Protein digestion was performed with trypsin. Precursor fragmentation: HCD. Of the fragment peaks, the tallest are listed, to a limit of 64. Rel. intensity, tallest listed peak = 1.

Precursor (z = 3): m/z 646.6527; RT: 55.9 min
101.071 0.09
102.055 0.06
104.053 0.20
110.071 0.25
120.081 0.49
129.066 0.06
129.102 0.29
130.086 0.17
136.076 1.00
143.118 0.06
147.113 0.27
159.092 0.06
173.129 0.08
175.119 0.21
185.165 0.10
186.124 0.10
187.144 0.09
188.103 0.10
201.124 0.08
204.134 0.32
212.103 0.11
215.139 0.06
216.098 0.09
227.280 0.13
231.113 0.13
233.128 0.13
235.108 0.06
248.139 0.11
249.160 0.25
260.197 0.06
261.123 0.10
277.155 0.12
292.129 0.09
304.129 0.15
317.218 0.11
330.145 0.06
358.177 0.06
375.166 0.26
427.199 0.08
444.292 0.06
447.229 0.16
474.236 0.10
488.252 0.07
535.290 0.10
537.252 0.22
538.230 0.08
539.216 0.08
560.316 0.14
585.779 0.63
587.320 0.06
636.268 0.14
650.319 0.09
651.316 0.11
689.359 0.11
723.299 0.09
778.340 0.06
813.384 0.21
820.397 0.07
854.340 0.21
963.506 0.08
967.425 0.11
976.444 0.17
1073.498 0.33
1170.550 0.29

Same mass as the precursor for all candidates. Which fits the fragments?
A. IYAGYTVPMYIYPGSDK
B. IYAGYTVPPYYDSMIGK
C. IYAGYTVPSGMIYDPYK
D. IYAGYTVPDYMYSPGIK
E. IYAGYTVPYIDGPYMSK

Final answer: B, IYAGYTVPPYYDSMIGK.

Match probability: 0.99
Peak labels: 101.071 is AG-28 internal, 104.053 is imm(M), 129.066 is AG internal, 129.102 is y1-18, 130.086 is y1-17, 136.076 is imm(Y), 147.113 is y1, 173.129 is TV-28 internal, 186.124 is y2-18, 201.124 is TV internal, 204.134 is y2, 233.128 is PY-28 internal, 235.108 is YA internal, 249.160 is a2, 261.123 is PY internal, 277.155 is b2, 292.129 is YAG internal, 317.218 is y3, 358.177 is PPY internal, 535.290 is y5, 537.252 is y9^2, 539.216 is PYYD internal, 585.779 is y10^2, 636.268 is PPYYD internal, 650.319 is y6, 651.316 is b6-18, 723.299 is PPYYDS internal, 813.384 is y7, 976.444 is y8, 1073.498 is y9, 1170.550 is y10